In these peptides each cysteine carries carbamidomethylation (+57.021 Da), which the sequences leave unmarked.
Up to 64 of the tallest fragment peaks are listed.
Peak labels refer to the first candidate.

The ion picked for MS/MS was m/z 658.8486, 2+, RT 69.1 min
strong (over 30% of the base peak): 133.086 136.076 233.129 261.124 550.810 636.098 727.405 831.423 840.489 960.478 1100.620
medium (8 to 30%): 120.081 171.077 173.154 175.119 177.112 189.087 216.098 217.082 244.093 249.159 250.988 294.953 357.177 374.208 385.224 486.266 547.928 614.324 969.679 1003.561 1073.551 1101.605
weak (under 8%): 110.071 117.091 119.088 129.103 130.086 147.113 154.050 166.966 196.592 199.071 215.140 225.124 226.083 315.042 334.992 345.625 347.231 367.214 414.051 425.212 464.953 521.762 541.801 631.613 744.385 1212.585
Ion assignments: 147.113 [y1 +K], 385.224 [y3 +HT], 486.266 [y4 +T], 614.324 [y5 +Q], 727.405 [y6 +I], 840.489 [y7 +I], 1003.561 [y8 +Y], 1100.620 [y9 +P], 550.810 [y9++], 217.082 [b2 +SE], 831.423 [b7], 129.103 [y1-H2O], 130.086 [y1-NH3], 367.214 [y3-H2O], 541.801 [y9-H2O++], 199.071 [b2-H2O], 189.087 [a2], 233.129 [internal PY-CO], 261.124 [internal PY], 374.208 [internal PYI], 110.071 [H immonium], 136.076 [Y immonium]
Proposed peptide: SEPYIIQTHTK
Match probability: 99%
Precursor error: +4.1 ppm
Backbone bonds with an ion: 8 of 10
From protein: Leucine-rich repeat-containing protein 4 (LRRC4, Q9HBW1)

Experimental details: This one is from Homo sapiens. The spectra were recorded with HCD fragmentation.